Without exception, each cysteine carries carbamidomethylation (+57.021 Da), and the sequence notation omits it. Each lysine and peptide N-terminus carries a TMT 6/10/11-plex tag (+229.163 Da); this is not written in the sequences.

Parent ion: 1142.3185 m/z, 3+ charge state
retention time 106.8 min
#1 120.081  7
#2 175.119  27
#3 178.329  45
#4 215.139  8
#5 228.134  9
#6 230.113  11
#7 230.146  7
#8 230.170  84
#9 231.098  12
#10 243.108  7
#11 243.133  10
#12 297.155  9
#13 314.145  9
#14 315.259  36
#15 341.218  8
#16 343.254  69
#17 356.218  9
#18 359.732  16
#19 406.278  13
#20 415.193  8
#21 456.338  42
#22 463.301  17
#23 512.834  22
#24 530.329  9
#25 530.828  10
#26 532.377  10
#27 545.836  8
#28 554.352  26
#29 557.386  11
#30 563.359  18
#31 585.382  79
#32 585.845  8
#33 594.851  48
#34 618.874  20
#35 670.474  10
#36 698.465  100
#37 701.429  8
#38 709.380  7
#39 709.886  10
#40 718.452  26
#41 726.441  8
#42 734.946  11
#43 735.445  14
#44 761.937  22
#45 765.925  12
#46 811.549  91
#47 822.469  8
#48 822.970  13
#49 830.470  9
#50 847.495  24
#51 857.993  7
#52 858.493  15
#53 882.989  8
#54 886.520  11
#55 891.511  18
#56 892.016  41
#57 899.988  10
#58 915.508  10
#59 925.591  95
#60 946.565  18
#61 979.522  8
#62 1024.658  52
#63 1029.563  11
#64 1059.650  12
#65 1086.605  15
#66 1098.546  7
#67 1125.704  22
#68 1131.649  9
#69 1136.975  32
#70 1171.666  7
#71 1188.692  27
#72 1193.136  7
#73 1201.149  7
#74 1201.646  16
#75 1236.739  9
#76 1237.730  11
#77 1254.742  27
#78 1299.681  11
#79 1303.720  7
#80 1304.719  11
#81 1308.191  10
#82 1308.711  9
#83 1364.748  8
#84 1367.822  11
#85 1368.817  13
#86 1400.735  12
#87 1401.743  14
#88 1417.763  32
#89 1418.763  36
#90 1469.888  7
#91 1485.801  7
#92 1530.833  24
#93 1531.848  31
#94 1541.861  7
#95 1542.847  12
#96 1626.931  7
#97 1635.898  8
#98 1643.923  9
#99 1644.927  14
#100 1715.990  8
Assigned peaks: {"y1": 175.119, "y2": 532.377, "y3": 718.452, "y3^2+": 359.732, "y4": 847.495, "y5": 946.565, "y6": 1059.650, "y6^2+": 530.329, "y7": 1188.692, "y7^2+": 594.851, "y8": 1303.720, "y9": 1417.763, "y9^2+": 709.380, "y10": 1530.833, "y10^2+": 765.925, "y11": 1643.923, "y11^2+": 822.469, "y12^2+": 857.993, "y15^2+": 1029.563, "y18^2+": 1201.149, "y24^2+": 1541.861, "b1": 343.254, "b2": 456.338, "b3": 585.382, "b4": 698.465, "b5": 811.549, "b6": 925.591, "b7": 1024.658, "b8": 1125.704, "b9": 1254.742, "b10": 1367.822, "y3-NH3": 701.429, "y4-NH3": 830.470, "y7-NH3": 1171.666, "y7-H2O^2+": 585.845, "y9-NH3": 1400.735, "b9-H2O": 1236.739, "b9-NH3": 1237.730, "a1": 315.259, "a3": 557.386, "a4": 670.474, "internal LT": 215.139, "internal LN": 228.134, "internal TQ": 230.113, "internal TE": 231.098, "internal QN": 243.108, "internal IE": 243.133, "internal QNA": 314.145, "internal LLN": 341.218, "internal IEL": 356.218, "internal TQNA": 415.193, "cleaved tag": 230.170, "y6^2+ isotope": 530.828, "y9^2+ isotope": 709.886, "y11^2+ isotope": 822.970, "y18^2+ isotope": 1201.646, "y8 isotope": 1304.719, "b10 isotope": 1368.817, "y9-NH3 isotope": 1401.743, "y9 isotope": 1418.763, "y10 isotope": 1531.848, "y11 isotope": 1644.927}
Sequence: IIELLNVTELTQNALINDELVEWKR [secure]
Modified residues: only the fixed ones; Monoisotopic mass: 3423.9383 Da; Explained intensity: 73%; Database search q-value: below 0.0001; Neutral mass: 3423.934 Da; Order taken from the database: T11-N13

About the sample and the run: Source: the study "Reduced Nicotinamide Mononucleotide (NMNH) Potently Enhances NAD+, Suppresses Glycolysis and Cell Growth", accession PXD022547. Taxon: Homo sapiens. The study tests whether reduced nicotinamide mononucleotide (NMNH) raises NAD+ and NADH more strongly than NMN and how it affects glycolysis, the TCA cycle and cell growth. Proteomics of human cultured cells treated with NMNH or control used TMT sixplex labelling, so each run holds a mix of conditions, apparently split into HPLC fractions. Sample conditions: material: cultured cells. Digestion was done with trypsin. Peptides were fragmented with HCD and the spectra were recorded on Orbitrap Fusion Lumos.